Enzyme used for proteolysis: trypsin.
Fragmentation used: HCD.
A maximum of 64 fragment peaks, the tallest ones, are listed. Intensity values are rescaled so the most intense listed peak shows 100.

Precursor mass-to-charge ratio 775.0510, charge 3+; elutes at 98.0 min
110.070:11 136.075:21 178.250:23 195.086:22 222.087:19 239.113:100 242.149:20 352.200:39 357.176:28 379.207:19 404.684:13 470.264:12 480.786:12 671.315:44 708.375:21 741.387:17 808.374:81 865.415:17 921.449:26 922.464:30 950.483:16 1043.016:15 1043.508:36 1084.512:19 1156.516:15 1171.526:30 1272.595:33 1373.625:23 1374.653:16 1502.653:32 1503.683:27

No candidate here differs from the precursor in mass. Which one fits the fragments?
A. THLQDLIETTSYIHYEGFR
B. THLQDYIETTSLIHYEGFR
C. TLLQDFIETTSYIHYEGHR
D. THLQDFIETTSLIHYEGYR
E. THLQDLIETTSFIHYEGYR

Answer: A
Matched b and y ions: 14 for A, 9 for B, 0 for C, 4 for D and 9 for E.

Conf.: 99%
Matched peaks:
239.113	b2+
808.374	y6+
671.315	y5+
352.200	b3+
1272.595	y10+
922.464	y15++
357.176	internal-LQD
921.449	y7+
1373.625	y11+
136.075	imm. Y
708.375	b6+
242.149	internal-LQ
379.207	y3+
1084.512	y8+
950.483	b8+
1043.016	y17++
404.684	y6++
110.070	imm. H